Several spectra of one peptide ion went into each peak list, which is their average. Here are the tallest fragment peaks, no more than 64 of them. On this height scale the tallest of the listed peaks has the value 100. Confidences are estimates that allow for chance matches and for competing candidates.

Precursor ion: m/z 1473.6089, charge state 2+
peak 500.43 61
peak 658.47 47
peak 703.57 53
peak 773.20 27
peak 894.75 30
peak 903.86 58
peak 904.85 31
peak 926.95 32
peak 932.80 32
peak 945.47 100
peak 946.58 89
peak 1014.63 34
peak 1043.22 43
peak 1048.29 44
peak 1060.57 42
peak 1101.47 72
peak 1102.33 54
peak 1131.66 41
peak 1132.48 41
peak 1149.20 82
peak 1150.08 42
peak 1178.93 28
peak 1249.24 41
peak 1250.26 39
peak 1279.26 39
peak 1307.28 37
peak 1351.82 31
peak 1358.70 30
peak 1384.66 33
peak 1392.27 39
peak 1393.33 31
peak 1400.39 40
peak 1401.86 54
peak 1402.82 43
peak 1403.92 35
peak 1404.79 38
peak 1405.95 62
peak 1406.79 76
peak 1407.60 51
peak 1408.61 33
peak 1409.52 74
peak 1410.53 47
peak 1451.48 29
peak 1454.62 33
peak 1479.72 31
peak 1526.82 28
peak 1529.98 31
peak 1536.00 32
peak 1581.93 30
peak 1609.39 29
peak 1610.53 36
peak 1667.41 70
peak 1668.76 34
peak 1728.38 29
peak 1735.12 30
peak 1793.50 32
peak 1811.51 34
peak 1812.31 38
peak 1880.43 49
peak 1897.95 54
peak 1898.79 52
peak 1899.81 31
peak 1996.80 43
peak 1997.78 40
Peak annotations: y4 at 500.43, y6 at 658.47, y7 at 773.20, y9 at 945.47, y10 at 1060.57, y11 at 1131.66, y13 at 1409.52, y17 at 1897.95, y18 at 1996.80, b11 at 1178.93, b15 at 1668.76, y13 13C at 1410.53, y17 13C at 1898.79, y18 13C at 1997.78
Possible identities:
  N[Deamidated]VAVSSDFEVEEDDMFADGDDSAPVER, probability 90%
Modified residues: deamidation on N1
Formula: C122H180N30O53S
Calculated monoisotopic mass: 2945.2033 Da
Backbone bonds with an ion: 11 of 26
Taxon: Arabidopsis thaliana
Residues whose order the peaks leave open: N1-E9, E12-D14, G19-D20, S22-A23, P24-R27

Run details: The sample analysed here came from Arabidopsis thaliana. Fragmentation = CID. MS2 resolution: low (0.5 m/z tolerance).